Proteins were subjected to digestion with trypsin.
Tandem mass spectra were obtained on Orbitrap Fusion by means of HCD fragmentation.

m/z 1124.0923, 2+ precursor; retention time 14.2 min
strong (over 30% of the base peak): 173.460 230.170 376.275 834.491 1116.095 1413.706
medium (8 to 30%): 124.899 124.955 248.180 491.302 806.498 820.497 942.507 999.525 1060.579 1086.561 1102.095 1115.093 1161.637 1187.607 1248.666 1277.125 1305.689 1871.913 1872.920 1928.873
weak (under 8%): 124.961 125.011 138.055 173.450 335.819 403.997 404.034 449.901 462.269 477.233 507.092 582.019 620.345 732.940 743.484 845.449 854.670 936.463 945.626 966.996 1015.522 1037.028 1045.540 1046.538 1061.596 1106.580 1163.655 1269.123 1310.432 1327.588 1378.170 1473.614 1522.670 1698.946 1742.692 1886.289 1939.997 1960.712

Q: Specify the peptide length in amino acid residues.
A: Length: 14 residues.

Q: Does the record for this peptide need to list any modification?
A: Modified: yes (a TMT 6/10/11-plex tag on the N-terminus, carbamidomethylation on C2, a TMT 6/10/11-plex tag on K3 and a TMT 6/10/11-plex tag on K14).

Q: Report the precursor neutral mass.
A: In daltons, 2246.170, from (m/z − 1.00728) × 2.

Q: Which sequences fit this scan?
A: (tmt)-SC(cam)K(tmt)PETSGPPQEDK(tmt) (good, 90%)

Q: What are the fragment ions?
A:
| m/z | ion |
|---|---|
| 230.170 | cleaved tag |
| 376.275 | y1+ |
| 477.233 | b2+ |
| 491.302 | y2+ |
| 620.345 | y3+ |
| 806.498 | a3+ |
| 834.491 | b3+ |
| 845.449 | y5+ |
| 936.463 | b13++ |
| 942.507 | y6+ |
| 999.525 | y7+ |
| 1060.579 | b5+ |
| 1086.561 | y8+ |
| 1115.093 | prec-H2O++ |
| 1161.637 | b6+ |
| 1187.607 | y9+ |
| 1248.666 | b7+ |
| 1305.689 | b8+ |
| 1413.706 | y11+ |
| 1871.913 | b13+ |
| 1872.920 | b13+ M+1 |

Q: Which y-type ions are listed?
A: y1, y2, y3, y5, y6, y7, y8, y9 and y11.

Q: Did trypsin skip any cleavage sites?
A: Zero missed sites.

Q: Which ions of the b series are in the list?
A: b2, b3, b5, b6, b7, b8 and b13.

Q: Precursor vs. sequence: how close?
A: A theoretical m/z of 1124.0983 puts the error at -5.4 ppm.